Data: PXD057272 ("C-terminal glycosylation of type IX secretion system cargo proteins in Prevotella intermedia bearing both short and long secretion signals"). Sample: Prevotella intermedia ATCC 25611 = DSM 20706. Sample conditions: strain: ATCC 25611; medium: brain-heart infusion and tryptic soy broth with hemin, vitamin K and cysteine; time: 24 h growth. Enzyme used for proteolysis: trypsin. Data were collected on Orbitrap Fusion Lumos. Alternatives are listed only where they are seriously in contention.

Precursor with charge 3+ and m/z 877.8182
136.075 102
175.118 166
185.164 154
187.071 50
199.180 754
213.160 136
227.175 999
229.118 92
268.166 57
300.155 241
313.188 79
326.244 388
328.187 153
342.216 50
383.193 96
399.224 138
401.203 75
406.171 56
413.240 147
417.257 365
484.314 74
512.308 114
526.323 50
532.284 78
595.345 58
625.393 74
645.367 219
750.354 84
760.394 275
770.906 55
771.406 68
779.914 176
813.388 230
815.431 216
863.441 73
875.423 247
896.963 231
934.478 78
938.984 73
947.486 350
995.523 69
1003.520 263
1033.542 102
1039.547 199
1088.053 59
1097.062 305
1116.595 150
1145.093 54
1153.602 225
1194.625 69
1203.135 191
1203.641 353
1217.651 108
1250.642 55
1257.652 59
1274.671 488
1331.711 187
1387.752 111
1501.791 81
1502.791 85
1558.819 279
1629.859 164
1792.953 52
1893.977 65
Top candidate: IIVLDALTYAGNLGTIKDDIDNKR
Certainty: 99%
Modifications: none | Molecular formula: C116H195N31O38 | Calculated monoisotopic mass: 2630.4279 Da | Explained intensity: 86% | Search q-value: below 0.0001 | Taxon: Prevotella intermedia | Observed mass: 2630.433 Da | Residues whose order the peaks leave open: N22-K23
Peaks accounted for:
b2	227.175
a2	199.180
y11	1274.671
b3	326.244
y3	417.257
y22(2+)+i	1203.641
y17(2+)	947.486
y20(2+)	1097.062
y14	1558.819
y6	760.394
y8	1003.520
y7	875.423
internal-LDA	300.155
y16(2+)	896.963
y21(2+)	1153.602
y5	645.367
y15(2+)	815.431
y19(2+)	1039.547
y22(2+)	1203.135
y14(2+)	779.914
y1	175.118
y15	1629.859
internal-IV-28	185.164
internal-VLD	328.187
y9	1116.595
internal-LDAL	413.240
internal-VLDA	399.224
internal-IV	213.160
y12	1387.752
y10	1217.651
Y immonium	136.075
internal-LD	229.118
y13+i	1502.791
y13	1501.791
y4	532.284
internal-DALT	401.203
b6	625.393
y18-17(2+)	995.523
y22-17(2+)	1194.625
y14-17(2+)	771.406
y17	1893.977
y20-18(2+)	1088.053
y11-17	1257.652
internal-YAGN	406.171
y14-18(2+)	770.906
y21-17(2+)	1145.093
internal-DA	187.071